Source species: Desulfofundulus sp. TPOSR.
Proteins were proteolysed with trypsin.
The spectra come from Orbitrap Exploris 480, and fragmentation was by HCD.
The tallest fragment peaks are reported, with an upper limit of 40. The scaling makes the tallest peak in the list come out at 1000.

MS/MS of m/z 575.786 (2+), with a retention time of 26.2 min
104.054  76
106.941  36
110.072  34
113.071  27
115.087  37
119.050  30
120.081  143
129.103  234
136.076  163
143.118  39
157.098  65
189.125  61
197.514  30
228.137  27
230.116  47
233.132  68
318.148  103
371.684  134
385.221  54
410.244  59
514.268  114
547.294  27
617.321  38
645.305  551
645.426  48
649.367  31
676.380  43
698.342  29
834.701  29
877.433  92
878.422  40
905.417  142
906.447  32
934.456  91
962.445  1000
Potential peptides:
1) RLDEMPYGVA (99%)
Mods: none; Chemical formula: C50H79N13O16S; Cleavages seen: 6 of 9; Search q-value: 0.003; Source protein: DNA-directed DNA polymerase (SAMN02745219_01380, A0A1M6F6J7); Measured neutral mass: 1149.557 Da
Identified fragments:
104.054  76 <immonium M>
106.941  36 <?>
110.072  34 <?>
113.071  27 <?>
115.087  37 <?>
119.050  30 <?>
120.081  143 <?>
129.103  234 <internal GV-CO>
136.076  163 <immonium Y>
143.118  39 <?>
157.098  65 <internal GV>
189.125  61 <y2>
197.514  30 <?>
228.137  27 <y3-H2O>
230.116  47 <?>
233.132  68 <?>
318.148  103 <internal PYG>
371.684  134 <b6++>
385.221  54 <b3>
410.244  59 <?>
514.268  114 <b4>
547.294  27 <?>
617.321  38 <?>
645.305  551 <b5>
645.426  48 <?>
649.367  31 <?>
676.380  43 <?>
698.342  29 <?>
834.701  29 <?>
877.433  92 <a7>
878.422  40 <?>
905.417  142 <b7>
906.447  32 <?>
934.456  91 <a8>
962.445  1000 <b8>